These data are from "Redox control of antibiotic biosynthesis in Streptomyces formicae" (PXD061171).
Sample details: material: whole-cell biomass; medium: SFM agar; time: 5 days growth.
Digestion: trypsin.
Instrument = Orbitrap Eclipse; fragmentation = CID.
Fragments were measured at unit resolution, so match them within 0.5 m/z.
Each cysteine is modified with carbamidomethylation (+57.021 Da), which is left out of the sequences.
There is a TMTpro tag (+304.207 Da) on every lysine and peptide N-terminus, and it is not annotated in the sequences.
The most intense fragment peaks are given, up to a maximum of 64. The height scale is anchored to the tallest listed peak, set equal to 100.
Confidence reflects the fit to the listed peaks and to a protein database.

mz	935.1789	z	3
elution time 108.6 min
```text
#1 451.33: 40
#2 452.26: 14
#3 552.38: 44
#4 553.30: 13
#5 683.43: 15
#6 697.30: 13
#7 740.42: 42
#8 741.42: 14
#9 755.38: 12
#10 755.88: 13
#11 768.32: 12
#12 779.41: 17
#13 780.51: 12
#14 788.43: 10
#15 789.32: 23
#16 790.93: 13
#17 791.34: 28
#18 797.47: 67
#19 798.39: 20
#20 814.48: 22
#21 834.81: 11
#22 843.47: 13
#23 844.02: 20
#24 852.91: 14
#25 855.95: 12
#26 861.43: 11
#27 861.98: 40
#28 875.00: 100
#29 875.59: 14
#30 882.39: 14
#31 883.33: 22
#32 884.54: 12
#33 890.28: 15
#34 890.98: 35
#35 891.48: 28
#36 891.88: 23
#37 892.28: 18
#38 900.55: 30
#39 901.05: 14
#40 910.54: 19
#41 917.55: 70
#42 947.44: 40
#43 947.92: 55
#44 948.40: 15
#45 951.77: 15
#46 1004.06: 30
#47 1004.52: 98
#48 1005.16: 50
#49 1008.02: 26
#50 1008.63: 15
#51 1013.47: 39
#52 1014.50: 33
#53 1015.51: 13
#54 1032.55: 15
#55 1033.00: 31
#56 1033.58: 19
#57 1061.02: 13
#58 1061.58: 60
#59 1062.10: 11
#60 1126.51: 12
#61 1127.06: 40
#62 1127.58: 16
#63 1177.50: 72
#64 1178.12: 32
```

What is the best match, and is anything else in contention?
1. M[+15.9949]AFETLPSAQLAEALIGGMTK (0.99)

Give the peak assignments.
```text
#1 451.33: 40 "y1"
#2 452.26: 14 "unassigned"
#3 552.38: 44 "y2"
#4 553.30: 13 "y2 isotope"
#5 683.43: 15 "y3"
#6 697.30: 13 "unassigned"
#7 740.42: 42 "y4"
#8 741.42: 14 "y4 isotope"
#9 755.38: 12 "unassigned"
#10 755.88: 13 "b11++"
#11 768.32: 12 "unassigned"
#12 779.41: 17 "y5-H2O"
#13 780.51: 12 "unassigned"
#14 788.43: 10 "unassigned"
#15 789.32: 23 "unassigned"
#16 790.93: 13 "b12++"
#17 791.34: 28 "unassigned"
#18 797.47: 67 "y5"
#19 798.39: 20 "y5 isotope"
#20 814.48: 22 "unassigned"
#21 834.81: 11 "unassigned"
#22 843.47: 13 "unassigned"
#23 844.02: 20 "unassigned"
#24 852.91: 14 "unassigned"
#25 855.95: 12 "unassigned"
#26 861.43: 11 "unassigned"
#27 861.98: 40 "unassigned"
#28 875.00: 100 "unassigned"
#29 875.59: 14 "unassigned"
#30 882.39: 14 "unassigned"
#31 883.33: 22 "unassigned"
#32 884.54: 12 "unassigned"
#33 890.28: 15 "unassigned"
#34 890.98: 35 "b14++"
#35 891.48: 28 "unassigned"
#36 891.88: 23 "unassigned"
#37 892.28: 18 "unassigned"
#38 900.55: 30 "b5"
#39 901.05: 14 "unassigned"
#40 910.54: 19 "y6"
#41 917.55: 70 "unassigned"
#42 947.44: 40 "unassigned"
#43 947.92: 55 "b15++"
#44 948.40: 15 "unassigned"
#45 951.77: 15 "unassigned"
#46 1004.06: 30 "unassigned"
#47 1004.52: 98 "b16++"
#48 1005.16: 50 "unassigned"
#49 1008.02: 26 "unassigned"
#50 1008.63: 15 "unassigned"
#51 1013.47: 39 "b6"
#52 1014.50: 33 "unassigned"
#53 1015.51: 13 "unassigned"
#54 1032.55: 15 "unassigned"
#55 1033.00: 31 "b17++"
#56 1033.58: 19 "unassigned"
#57 1061.02: 13 "b18++"
#58 1061.58: 60 "unassigned"
#59 1062.10: 11 "unassigned"
#60 1126.51: 12 "unassigned"
#61 1127.06: 40 "b19++"
#62 1127.58: 16 "unassigned"
#63 1177.50: 72 "b20++"
#64 1178.12: 32 "unassigned"
```